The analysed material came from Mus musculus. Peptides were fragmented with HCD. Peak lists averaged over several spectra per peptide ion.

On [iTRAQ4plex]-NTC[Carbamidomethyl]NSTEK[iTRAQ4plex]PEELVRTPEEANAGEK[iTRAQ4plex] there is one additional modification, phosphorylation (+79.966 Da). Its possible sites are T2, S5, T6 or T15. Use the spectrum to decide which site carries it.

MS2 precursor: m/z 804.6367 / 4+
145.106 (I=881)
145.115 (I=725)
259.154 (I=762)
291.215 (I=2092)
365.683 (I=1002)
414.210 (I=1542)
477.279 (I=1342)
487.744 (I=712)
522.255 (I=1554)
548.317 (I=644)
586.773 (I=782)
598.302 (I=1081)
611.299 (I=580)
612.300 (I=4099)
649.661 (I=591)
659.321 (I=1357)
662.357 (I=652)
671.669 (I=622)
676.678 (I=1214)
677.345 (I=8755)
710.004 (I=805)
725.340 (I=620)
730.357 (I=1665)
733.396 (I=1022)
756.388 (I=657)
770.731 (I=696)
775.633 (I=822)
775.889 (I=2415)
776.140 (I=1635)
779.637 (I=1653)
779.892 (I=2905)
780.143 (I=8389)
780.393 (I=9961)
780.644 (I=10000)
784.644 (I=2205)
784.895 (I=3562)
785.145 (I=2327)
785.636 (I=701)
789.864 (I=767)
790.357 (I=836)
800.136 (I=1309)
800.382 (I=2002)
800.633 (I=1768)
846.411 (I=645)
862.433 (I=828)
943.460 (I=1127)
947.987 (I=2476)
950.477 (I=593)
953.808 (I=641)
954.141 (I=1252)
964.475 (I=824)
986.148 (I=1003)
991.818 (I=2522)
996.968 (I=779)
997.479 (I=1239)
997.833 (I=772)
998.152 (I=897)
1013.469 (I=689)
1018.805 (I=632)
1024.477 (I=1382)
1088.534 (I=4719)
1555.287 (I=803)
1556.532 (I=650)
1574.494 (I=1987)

T15, not T6, is consistent with b8++ at 612.300, b11++ at 789.864 and y16++ at 996.968. T15 fits b8++ at 612.300, b11++ at 789.864 and y16++ at 996.968; the alternative, S5, fails to. Checked against b8++ at 612.300, b11++ at 789.864 and y16++ at 996.968: T15 fits, no fit for T2. The location is T15: [iTRAQ4plex]-NTC[Carbamidomethyl]NSTEK[iTRAQ4plex]PEELVRT[Phospho]PEEANAGEK[iTRAQ4plex].

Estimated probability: 99%
Peak annotations: intact tag (145.106), b1 (259.154), y1 (291.215), y3 (477.279), y4 (548.317), b8++ (612.300), b14+++ (649.661), y5 (662.357), b15+++ (710.004), b10++ (725.340), y6 (733.396), p-H3PO4++++ (780.143), p-H3PO4++++ isotope (780.393), p-H3PO4++++ 2nd isotope (780.644), b11++ (789.864), b11++ isotope (790.357), p-H2O++++ (800.136), p-NH3++++ (800.382), p-NH3++++ isotope (800.633), b12++ (846.411), y7 (862.433), y16-H3PO4++ (947.987), y16++ (996.968), y16++ isotope (997.479), y9 (1088.534)